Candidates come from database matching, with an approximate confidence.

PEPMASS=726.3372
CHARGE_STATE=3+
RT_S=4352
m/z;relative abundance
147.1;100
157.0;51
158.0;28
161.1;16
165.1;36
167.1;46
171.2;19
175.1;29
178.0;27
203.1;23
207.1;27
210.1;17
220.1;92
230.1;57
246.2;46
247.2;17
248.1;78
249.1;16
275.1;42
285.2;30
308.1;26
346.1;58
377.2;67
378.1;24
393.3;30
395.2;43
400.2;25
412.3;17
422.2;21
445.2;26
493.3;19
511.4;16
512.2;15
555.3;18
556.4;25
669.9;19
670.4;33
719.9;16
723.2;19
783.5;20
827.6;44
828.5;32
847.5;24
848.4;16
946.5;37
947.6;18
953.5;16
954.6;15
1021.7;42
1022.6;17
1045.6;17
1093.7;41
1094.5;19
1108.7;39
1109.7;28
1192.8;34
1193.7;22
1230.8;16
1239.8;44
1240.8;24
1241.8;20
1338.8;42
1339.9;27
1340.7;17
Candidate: C(cam)SFC(cam)NAVVMSH(cam)GTLYFVK (prob. 75%)
Annotation: 147.1 -> y1 | 220.1 -> a2 | 248.1 -> b2 | 377.2 -> b3-H2O | 246.2 -> y2 | 827.6 -> y7 | 1239.8 -> y10 | 395.2 -> b3 | 1021.7 -> y8 | 1338.8 -> y11 | 1108.7 -> y9 | 393.3 -> y3 | 1109.7 -> y9 iso1 | 1339.9 -> y11 iso1 | 556.4 -> y4 | 1240.8 -> y10 iso1 | 378.1 -> b3-H2O iso1 | 669.9 -> y11++ | 723.2 -> b6-NH3 | 555.3 -> b4 | 1022.6 -> y8 iso1 | 511.4 -> y8++

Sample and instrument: Protease for the digest: trypsin. Fragmentation = HCD. Low-resolution MS/MS; allow 0.5 m/z on fragment masses.